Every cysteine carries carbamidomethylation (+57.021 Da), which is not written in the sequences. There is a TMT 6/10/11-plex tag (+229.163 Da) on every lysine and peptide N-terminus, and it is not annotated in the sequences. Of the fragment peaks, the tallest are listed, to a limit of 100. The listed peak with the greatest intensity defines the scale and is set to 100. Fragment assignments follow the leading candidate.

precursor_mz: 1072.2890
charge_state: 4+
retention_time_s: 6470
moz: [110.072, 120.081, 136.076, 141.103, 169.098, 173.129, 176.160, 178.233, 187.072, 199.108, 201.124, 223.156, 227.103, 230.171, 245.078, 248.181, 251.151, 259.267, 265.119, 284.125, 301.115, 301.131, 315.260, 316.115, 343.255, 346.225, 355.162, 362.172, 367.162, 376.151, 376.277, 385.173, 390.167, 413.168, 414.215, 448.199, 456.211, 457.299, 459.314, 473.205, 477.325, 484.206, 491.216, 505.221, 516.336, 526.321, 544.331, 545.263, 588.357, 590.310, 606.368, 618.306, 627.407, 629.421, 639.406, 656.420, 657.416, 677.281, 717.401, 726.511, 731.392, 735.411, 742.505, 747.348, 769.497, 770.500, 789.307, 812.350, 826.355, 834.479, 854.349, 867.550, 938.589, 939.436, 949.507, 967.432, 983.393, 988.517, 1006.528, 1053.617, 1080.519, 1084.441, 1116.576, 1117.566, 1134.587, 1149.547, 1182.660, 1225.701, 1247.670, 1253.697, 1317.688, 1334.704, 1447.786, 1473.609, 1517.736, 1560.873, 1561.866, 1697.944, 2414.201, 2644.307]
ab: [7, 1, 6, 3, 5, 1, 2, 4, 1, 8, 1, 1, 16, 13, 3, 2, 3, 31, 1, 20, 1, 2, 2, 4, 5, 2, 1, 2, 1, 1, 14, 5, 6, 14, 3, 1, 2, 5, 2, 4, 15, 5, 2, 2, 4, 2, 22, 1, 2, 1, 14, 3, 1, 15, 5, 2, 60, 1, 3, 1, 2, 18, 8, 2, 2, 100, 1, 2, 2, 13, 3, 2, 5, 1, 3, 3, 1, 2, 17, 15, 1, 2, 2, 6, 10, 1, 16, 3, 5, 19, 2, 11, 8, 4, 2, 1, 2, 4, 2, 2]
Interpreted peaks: Imm-H at 110.072 | Imm-F at 120.081 | Imm-Y at 136.076 | internal PA-CO at 141.103 | internal PA at 169.098 | internal SL-CO at 173.129 | internal AD at 187.072 | internal PE-CO at 199.108 | internal SL at 201.124 | internal HL-CO at 223.156 | internal PE at 227.103 | whole tag at 230.171 | internal DE at 245.078 | internal HL at 251.151 | internal YT at 265.119 | internal PAD at 284.125 | internal QGD at 301.115 | internal YH at 301.131 | a_1 at 315.260 | internal ADE at 316.115 | b_1 at 343.255 | y_1 at 376.277 | internal PEY at 390.167 | internal PADE at 413.168 | internal YHL at 414.215 | internal FYH at 448.199 | b_2 at 457.299 | y_2-H2O at 459.314 | y_2 at 477.325 | internal PADEA at 484.206 | internal PEYT at 491.216 | internal GFYH at 505.221 | a_3 at 516.336 | b_3-H2O at 526.321 | b_3 at 544.331 | y_3-H2O at 588.357 | y_3 at 606.368 | a_4 at 629.421 | b_4-H2O at 639.406 | b_4 at 657.416 | internal PEYTEG at 677.281 | y_4-H2O at 717.401 | y_4 at 735.411 | a_5 at 742.505 | b_5 at 770.500 | y_5 at 834.479 | b_6 at 867.550 | b_7 at 938.589 | y_6 at 949.507 | y_7-H2O at 988.517 | y_7 at 1006.528 | b_8 at 1053.617 | y_8-H2O at 1116.576 | y_8-NH3 at 1117.566 | y_8 at 1134.587 | b_9 at 1182.660 | a_10 at 1225.701 | y_9 at 1247.670 | b_10 at 1253.697 | y_10-NH3 at 1317.688 | y_10 at 1334.704 | y_11 at 1447.786 | y_12 at 1560.873 | y_12 M+1 at 1561.866 | y_13 at 1697.944 | y_19 at 2414.201 | y_21 at 2644.307
ID: LNSLLPADEAPEYTEGYEGFYHLLSIQGDVEETK
How sure: 99%
Next best: -
Modifications: only the fixed ones; Chemical formula: C188[13C]8H295N41[15N]2O64; Matched intensity: 86%; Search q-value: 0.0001; Source protein: Peptidase T (pepT, P55179); Measured neutral mass: 4285.127 Da; Order not fixed by the main ion series: P11-Y13, T14-E15, G16-Y21

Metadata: Sample source (organism): Bacillus subtilis PY79. Conditions of this sample: strain: PY79; material: mature spores; extract: high pH reversed-phase peptide fraction; fraction: 4. Cleavage enzyme: trypsin. The data come from Orbitrap Fusion.